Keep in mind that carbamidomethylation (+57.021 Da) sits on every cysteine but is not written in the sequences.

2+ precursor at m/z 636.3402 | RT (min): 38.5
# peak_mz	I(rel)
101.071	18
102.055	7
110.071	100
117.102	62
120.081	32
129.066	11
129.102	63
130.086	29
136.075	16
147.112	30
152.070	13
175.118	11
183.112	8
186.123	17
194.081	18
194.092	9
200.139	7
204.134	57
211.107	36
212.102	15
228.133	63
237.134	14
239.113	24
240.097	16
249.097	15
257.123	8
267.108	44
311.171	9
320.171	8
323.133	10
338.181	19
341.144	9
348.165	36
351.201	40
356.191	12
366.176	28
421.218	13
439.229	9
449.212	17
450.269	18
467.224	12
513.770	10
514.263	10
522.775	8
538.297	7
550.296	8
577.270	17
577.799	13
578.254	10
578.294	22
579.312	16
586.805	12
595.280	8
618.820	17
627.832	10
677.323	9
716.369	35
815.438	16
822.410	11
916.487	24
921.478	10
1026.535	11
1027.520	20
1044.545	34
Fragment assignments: [(147.112, "y1"), (204.134, "y2"), (351.201, "y3"), (450.269, "y4"), (579.312, "y5"), (716.369, "y6"), (815.438, "y7"), (916.487, "y8"), (1044.545, "y9"), (522.775, "y9²⁺"), (586.805, "y10²⁺"), (228.133, "b2"), (356.191, "b3"), (822.410, "b7"), (921.478, "b8"), (129.102, "y1-H2O"), (130.086, "y1-NH3"), (186.123, "y2-H2O"), (1026.535, "y9-H2O"), (1027.520, "y9-NH3"), (513.770, "y9-H2O²⁺"), (514.263, "y9-NH3²⁺"), (577.799, "y10-H2O²⁺"), (578.294, "y10-NH3²⁺"), (211.107, "b2-NH3"), (338.181, "b3-H2O"), (439.229, "b4-H2O"), (538.297, "b5-H2O"), (200.139, "a2"), (237.134, "int(VH)"), (239.113, "int(HE-CO)"), (249.097, "int(HE-H2O)"), (257.123, "int(QQ)"), (267.108, "int(HE)"), (348.165, "int(VHE-H2O)"), (366.176, "int(VHE)"), (467.224, "int(TVHE)"), (101.071, "Q immonium"), (102.055, "E immonium"), (110.071, "H immonium"), (120.081, "F immonium")]
Peptide call: VQQTVHEVFGK, 99%
Precursor error: -0.9 ppm; Backbone bonds with an ion: 10 of 10; From protein: Bm13662, isoform a (bma-hsp-6, A0A0H5S7C6); Residues: 383-393; Protein's organism: Brugia malayi

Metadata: The specimen is from Brugia malayi. The sample: material: microfilariae; time: microfilariae; treatment: PNGase F deglycosylation in 18O water; extract: total tryptic peptides (no enrichment). The digest was prepared with trypsin. These are HCD spectra acquired on Q Exactive.